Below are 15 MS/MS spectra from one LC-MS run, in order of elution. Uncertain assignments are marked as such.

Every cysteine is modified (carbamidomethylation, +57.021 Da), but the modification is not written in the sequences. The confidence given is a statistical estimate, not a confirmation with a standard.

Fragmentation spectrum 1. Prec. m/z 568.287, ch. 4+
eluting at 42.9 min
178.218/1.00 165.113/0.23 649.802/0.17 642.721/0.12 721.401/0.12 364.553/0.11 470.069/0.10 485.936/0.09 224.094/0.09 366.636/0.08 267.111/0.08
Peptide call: GNAK(+114.04)KPQEEDSPGPSTSSVLK, 30%; else GNAKK(+114.04)PQEEDSPGPSTSSVLK, 25%
The doubt is over which residue is modified.
Explained peaks (best match):
b11^2: 649.80
y7: 721.40

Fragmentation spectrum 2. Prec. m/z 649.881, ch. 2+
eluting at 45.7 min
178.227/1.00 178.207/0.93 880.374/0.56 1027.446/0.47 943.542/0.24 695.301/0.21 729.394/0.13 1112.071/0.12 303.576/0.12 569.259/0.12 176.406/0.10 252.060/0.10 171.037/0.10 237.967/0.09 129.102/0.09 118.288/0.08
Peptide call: LK(+114.04)TLLVNNNR, 60%
Explained peaks:
y6: 729.39
y8: 943.54

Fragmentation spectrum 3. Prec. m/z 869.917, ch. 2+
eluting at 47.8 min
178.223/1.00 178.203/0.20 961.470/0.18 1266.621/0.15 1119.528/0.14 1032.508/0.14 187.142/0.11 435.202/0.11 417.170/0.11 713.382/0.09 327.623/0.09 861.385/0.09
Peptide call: TLEEFSAGEQK(+114.04)TER, 90%
Matched intensity: 33%
Bonds covered: 4 of 13
Order not shown by the fragments: T1-E4, G8-R14
Explained peaks:
a2: 187.14
parent-17^2: 861.39
y7: 961.47
y8: 1032.51
y9: 1119.53
y10: 1266.62

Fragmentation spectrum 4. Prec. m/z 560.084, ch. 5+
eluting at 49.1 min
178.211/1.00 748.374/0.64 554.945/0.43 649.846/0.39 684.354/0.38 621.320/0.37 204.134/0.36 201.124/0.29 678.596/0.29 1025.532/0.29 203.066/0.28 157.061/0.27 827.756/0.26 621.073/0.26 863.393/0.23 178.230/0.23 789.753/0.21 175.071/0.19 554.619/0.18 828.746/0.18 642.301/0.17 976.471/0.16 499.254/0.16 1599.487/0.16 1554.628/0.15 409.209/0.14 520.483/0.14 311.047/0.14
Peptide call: SDLDTSKPLSEKPITHK(+114.04)VEEEDGK, 55%; else SDLDTSKPLSEKPITHKVEEEDGK(+114.04), 5%
The doubt is over which residue is modified.
Explained peaks (best match):
a2: 175.07
b2: 203.07
y2: 204.13
y12^3: 499.25
y12^2: 748.37
y21^3: 827.76
y17^2: 1025.53

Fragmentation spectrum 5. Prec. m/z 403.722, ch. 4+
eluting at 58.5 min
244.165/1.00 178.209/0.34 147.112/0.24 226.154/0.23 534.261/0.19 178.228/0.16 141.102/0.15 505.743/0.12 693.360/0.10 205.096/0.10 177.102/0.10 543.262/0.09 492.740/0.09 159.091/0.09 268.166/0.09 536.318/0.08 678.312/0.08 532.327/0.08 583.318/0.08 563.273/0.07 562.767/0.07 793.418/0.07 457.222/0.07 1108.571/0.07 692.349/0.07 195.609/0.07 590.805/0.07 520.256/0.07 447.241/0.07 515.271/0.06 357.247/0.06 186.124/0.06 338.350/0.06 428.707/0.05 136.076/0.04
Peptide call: FGK(+114.04)EWAHATIIPK, 90%
Matched intensity: 47%
Bonds covered: 5 of 12
Order not shown by the fragments: F1-G2, E4-I10
Explained peaks:
y1: 147.11
imm W: 159.09
a2: 177.10
b2: 205.10
y2-18: 226.15
y2: 244.17
y3: 357.25
b3: 447.24
b9-18^2: 562.77
b9-18^2 M+1: 563.27
y10^2: 583.32

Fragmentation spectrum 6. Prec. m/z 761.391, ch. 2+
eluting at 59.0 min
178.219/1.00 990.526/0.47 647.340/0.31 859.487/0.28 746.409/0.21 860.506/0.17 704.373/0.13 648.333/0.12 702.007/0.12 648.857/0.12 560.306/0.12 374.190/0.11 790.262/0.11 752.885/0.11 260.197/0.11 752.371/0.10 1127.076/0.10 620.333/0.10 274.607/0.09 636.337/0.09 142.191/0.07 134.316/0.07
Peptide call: GTMK(+114.04)MLVSGAGDIK, 90%
Matched intensity: 39%
Bonds covered: 6 of 13
Order not shown by the fragments: G1-K4, G9-D12, I13-K14
Explained peaks:
y2: 260.20
y6: 560.31
y7: 647.34
y8: 746.41
parent-17^2: 752.89
y9: 859.49
y10: 990.53

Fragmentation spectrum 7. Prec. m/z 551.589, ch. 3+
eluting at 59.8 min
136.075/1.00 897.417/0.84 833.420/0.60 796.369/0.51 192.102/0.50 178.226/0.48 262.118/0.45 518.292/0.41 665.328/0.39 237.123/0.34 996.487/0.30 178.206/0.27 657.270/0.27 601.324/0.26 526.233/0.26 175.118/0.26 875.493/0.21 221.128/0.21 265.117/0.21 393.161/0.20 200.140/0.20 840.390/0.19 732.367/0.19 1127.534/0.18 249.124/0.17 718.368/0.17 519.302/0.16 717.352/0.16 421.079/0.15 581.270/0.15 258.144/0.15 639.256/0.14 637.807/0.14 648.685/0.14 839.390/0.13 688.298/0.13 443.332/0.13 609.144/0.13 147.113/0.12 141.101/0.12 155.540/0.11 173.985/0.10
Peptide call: YTFNMVTMM(+15.99)K(+114.04)EK, 98%
Matched intensity: 63%
Bonds covered: 8 of 11
Order not shown by the fragments: Y1-T2, F3-N4, K10-E11
Explained peaks:
imm Y: 136.08
y1: 147.11
int. TF-28: 221.13
a2: 237.12
int. TF: 249.12
y2-18: 258.14
int. FN: 262.12
b2: 265.12
int. FNM: 393.16
y3: 518.29
b4: 526.23
b5-18: 639.26
b5: 657.27
y4: 665.33
y5-64: 732.37
y5: 796.37
y6-64: 833.42
b7-18: 839.39
y6: 897.42
y7: 996.49
y8: 1127.53

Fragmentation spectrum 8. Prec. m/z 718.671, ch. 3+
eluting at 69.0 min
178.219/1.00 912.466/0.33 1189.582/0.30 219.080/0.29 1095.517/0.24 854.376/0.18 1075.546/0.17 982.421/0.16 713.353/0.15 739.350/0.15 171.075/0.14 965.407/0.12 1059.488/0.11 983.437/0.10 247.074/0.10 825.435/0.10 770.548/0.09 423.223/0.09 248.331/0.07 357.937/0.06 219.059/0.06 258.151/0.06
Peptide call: K(+114.04)EGGGGISCVLQDGCVFEK, 90%
Matched intensity: 29%
Bonds covered: 6 of 18
Order not shown by the fragments: K1-I7, S8-V10, G14-V16, F17-K19
Explained peaks:
y3: 423.22
b7: 713.35
y6: 739.35
y7: 854.38
y8-17: 965.41
y8: 982.42
b10: 1059.49
y9: 1095.52

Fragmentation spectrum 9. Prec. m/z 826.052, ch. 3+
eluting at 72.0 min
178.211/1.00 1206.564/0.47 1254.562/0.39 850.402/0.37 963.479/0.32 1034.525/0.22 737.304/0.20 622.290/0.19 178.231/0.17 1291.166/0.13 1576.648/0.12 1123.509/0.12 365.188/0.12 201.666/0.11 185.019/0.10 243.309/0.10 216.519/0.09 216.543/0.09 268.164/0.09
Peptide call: HGK(+114.04)ELGGESNFGDALLDAGESMK, 90%
Matched intensity: 46%
Bonds covered: 8 of 22
Order not shown by the fragments: H1-N10, G12-D13, A18-E20, S21-K23
Explained peaks:
y3: 365.19
y6: 622.29
y7: 737.30
y8: 850.40
y9: 963.48
y10: 1034.53
b10: 1123.51
y12: 1206.56

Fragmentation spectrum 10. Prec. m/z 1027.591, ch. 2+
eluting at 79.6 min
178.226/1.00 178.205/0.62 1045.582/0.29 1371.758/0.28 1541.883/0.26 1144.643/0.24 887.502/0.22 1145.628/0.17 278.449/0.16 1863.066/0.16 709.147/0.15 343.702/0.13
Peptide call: NLTALGLNLVASGGTAK(+114.04)ALR, 90%
Matched intensity: 39%
Bonds covered: 5 of 19
Order not shown by the fragments: N1-L5, G6-L7, N8-L9, A11-S12, G13-R20
Explained peaks:
y8: 887.50
y10: 1045.58
y11: 1144.64
y13: 1371.76
y15: 1541.88
b19-17: 1863.07

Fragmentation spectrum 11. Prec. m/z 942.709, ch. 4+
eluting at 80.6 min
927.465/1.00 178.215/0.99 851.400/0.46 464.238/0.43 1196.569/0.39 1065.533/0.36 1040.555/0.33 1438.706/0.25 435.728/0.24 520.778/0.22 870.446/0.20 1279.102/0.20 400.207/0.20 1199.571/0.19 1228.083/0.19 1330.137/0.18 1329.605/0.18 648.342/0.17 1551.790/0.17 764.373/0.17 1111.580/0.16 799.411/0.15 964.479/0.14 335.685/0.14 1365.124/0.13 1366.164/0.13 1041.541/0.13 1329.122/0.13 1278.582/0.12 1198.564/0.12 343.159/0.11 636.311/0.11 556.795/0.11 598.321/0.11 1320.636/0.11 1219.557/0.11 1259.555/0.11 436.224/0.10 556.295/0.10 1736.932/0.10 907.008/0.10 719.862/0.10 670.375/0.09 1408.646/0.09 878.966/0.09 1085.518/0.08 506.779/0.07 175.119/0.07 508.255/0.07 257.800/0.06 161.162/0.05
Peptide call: RAAAASAAEAGIATTGTEDSDDALLK(+114.04)MTISQQEFGR, 99%
Matched intensity: 68%
Bonds covered: 19 of 35
Order not shown by the fragments: R1-A8, T17-L24, E33-G35
Explained peaks:
y1: 175.12
b8^2: 335.69
b9^2: 400.21
b10^2: 435.73
b11^2: 464.24
y4: 508.26
b12^2: 520.78
b13^2: 556.30
b13^2 M+1: 556.80
y5: 636.31
b15-18^2: 648.34
b8: 670.38
y11^2: 719.86
y6: 764.37
b9: 799.41
y7: 851.40
b10: 870.45
b11: 927.47
y8: 964.48
b12: 1040.56
y9: 1065.53
b13: 1111.58
y10: 1196.57
b35^3: 1198.56
y20^2: 1199.57
y21-17^2: 1219.56
y21^2: 1228.08
y22^2: 1278.58
y23^2: 1329.12
y11: 1438.71
y12: 1551.79

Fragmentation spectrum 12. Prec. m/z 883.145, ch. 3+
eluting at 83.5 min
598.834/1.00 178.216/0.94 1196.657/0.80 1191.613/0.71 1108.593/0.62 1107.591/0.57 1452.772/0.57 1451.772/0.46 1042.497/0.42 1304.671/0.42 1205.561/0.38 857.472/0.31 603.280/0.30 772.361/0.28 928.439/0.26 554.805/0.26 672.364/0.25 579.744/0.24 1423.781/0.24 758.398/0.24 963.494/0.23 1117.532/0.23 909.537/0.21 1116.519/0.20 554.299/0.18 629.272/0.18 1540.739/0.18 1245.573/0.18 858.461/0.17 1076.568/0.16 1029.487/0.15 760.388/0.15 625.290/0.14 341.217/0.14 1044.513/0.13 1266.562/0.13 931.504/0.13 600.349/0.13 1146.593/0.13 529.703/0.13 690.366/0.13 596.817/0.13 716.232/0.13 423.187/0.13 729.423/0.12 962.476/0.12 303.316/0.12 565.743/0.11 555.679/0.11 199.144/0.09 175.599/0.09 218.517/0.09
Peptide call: TRVPQFSFLDIFPK(+114.04)VTCRPPK, 90%
Matched intensity: 38%
Bonds covered: 8 of 20
Order not shown by the fragments: T1-F8, P13-K14, T16-R18, P19-K21
Explained peaks:
y3: 341.22
y9^2: 598.83
int. IFPK(+114.04): 600.35
y10^2: 672.36
y6: 758.40
y7: 857.47
b8: 963.49
b9: 1076.57
b10: 1191.61
y9: 1196.66
a12: 1423.78
b12: 1451.77
b12 M+1: 1452.77

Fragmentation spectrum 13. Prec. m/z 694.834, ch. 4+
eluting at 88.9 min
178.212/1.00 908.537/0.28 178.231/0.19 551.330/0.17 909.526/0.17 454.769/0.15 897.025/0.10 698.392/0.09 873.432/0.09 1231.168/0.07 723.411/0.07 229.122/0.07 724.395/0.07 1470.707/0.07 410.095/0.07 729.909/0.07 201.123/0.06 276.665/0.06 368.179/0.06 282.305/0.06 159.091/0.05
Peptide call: EVNSTDWDSK(+114.04)MGFWAPLVLSHSR, 60%
Explained peaks:
imm W: 159.09
a2: 201.12
b2: 229.12
y8^2: 454.77
y6: 698.39
y8: 908.54

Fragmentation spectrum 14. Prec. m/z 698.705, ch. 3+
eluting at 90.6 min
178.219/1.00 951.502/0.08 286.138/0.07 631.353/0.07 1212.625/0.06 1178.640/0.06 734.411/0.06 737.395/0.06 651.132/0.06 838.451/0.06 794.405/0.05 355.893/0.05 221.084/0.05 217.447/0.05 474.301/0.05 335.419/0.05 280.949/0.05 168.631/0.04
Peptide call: GDLFGK(+114.04)ALNLNTDFVSLR, 60%
Explained peaks:
b3: 286.14
y4: 474.30
y8: 951.50
y10: 1178.64

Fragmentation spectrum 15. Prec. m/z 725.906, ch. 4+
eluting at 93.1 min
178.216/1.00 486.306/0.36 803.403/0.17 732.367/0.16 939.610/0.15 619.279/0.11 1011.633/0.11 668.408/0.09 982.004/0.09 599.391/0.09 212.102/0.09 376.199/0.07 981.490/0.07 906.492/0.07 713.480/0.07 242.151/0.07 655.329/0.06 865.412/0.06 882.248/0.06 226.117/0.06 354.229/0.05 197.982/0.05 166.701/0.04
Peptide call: VGIALKPFLPQLQTTFTK(+114.04)ALQDSNR, 60%
Explained peaks:
int. GIA: 242.15
y3: 376.20
int. LKPF: 486.31
y5: 619.28
y6: 732.37
y7: 803.40
b9: 939.61
y16^2: 981.49

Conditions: Material from Homo sapiens was analysed. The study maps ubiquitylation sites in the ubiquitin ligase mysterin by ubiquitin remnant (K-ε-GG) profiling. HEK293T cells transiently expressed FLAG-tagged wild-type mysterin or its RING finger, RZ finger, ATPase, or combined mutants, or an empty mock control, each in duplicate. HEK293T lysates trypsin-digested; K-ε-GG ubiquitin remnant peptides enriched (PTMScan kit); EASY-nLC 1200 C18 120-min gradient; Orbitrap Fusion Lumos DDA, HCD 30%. The sample: strain: HEK293T; material: cells; genotype: mysterin RZ finger mutant (H4509A) overexpression; extract: K-ε-GG ubiquitin remnant peptide enrichment. Digestion enzyme: trypsin. Instrument: Orbitrap Fusion Lumos; fragmentation: HCD.